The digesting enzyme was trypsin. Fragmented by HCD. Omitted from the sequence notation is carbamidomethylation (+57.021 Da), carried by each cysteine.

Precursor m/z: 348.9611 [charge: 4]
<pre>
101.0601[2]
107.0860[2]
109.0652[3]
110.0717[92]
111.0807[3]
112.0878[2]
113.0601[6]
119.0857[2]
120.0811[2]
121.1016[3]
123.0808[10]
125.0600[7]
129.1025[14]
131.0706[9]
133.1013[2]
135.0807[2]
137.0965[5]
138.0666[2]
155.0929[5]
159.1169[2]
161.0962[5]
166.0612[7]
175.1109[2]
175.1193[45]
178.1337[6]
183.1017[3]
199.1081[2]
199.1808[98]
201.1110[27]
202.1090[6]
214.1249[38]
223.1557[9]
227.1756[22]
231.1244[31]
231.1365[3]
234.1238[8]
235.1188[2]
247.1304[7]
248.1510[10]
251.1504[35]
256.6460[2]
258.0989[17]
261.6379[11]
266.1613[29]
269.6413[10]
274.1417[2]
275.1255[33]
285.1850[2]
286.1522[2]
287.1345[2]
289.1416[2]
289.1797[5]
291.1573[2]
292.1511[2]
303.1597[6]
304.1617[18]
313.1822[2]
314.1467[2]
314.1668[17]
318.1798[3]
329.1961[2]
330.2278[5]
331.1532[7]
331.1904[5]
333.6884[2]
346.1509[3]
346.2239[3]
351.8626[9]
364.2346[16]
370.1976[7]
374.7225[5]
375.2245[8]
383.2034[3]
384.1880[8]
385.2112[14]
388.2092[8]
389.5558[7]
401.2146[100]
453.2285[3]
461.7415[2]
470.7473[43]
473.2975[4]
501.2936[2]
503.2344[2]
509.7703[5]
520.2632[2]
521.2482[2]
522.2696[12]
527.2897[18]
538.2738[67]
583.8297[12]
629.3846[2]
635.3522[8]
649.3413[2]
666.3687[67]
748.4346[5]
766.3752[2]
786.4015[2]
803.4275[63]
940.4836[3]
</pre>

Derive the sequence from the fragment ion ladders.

The precursor has m/z 348.9611 and charge 4+, which gives a neutral mass of 1391.815 Da.

y fragments, read from the C-terminus, starting with one water and one proton (19.018):
y1 175.1193: +156.1015 = R
y2 304.1617: +129.0424 = E
y3 401.2146: +97.0529 = P
y4 538.2738: +137.0592 = H
y5 666.3687: +128.0949 = K
y6 803.4275: +137.0588 = H
y7 940.4836: +137.0561 = H
Whole peptide (MH+) minus the last y ion: 452.34 = unidentified residues

Combined: <gap 452.34>HHKHPER. These steps give only the mass of each gap.

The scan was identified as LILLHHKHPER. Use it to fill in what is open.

452.34: LILL, 452.336 by calculation
Peptide mass: 1391.815 Da (calculated).

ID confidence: confident, 99%
Fragment ions: H immonium (110.0717) | R-NH3 immonium (112.0878) | y1 (175.1193) | a2 (199.1808) | y3++ (201.1110) | int(LH-CO) (223.1557) | b2 (227.1756) | int(HP) (235.1188) | int(HH-CO) (247.1304) | int(LH) (251.1504) | int(HK) (266.1613) | y4++ (269.6413) | int(HH) (275.1255) | y2-H2O (286.1522) | y2-NH3 (287.1345) | y2 (304.1617) | y7+++ (314.1668) | y5++ (333.6884) | y8+++ (351.8626) | b6++ (364.2346) | y3-H2O (383.2034) | y3-NH3 (384.1880) | int(LHH) (388.2092) | y9+++ (389.5558) | y3 (401.2146) | y7-H2O++ (461.7415) | y7++ (470.7473) | int(LLHH) (501.2936) | y4-H2O (520.2632) | y4-NH3 (521.2482) | y8++ (527.2897) | y4 (538.2738) | y9++ (583.8297) | y5-NH3 (649.3413) | y5 (666.3687) | y6-NH3 (786.4015) | y6 (803.4275) | y7 (940.4836)